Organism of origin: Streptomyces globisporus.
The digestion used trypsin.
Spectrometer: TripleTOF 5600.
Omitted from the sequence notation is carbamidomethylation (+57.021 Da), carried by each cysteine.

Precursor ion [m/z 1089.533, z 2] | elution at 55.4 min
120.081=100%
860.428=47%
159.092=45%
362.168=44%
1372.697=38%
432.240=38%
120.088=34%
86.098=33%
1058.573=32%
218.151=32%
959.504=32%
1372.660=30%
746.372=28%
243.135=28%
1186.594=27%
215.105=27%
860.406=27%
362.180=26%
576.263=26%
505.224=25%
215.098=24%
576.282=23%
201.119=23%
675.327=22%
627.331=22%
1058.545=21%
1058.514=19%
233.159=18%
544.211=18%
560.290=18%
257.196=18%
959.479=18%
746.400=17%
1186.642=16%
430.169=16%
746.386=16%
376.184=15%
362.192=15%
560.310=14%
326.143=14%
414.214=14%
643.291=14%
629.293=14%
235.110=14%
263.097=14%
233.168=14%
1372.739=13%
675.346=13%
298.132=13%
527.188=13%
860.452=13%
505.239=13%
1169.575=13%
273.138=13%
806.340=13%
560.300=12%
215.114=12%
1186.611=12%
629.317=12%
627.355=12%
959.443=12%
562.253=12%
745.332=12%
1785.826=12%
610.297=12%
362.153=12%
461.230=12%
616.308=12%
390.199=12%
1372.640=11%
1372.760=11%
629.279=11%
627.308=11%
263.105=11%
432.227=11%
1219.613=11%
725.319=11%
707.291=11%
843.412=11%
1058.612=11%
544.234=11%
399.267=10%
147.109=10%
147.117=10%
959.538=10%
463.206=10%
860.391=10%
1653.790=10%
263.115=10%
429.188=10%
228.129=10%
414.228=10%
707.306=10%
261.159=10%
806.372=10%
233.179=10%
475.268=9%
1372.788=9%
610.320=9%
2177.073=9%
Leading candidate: VDFIEAMWQVVNWQDVAK - secure
Elemental formula: C101H148N24O28S
Calculated mass: 2177.0616 Da
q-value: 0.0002
Precursor neutral mass: 2177.051 Da
Annotation:
86.098	imm. L/I
120.081	imm. F
159.092	imm. W
215.105	b2
218.151	y2
362.168	b3
376.184	DFI internal
390.199	FIE internal
414.214	WQV internal
414.228	y4-H2O
429.188	NWQ internal
430.169	WQD internal
432.240	y4
505.224	DFIE internal
544.211	NWQD internal
560.300	y5
675.327	b6
746.386	y6
806.372	b7
843.412	y7-NH3
860.428	y7
959.504	y8
1058.573	y9
1169.575	y10-NH3
1186.611	y10
1372.697	y11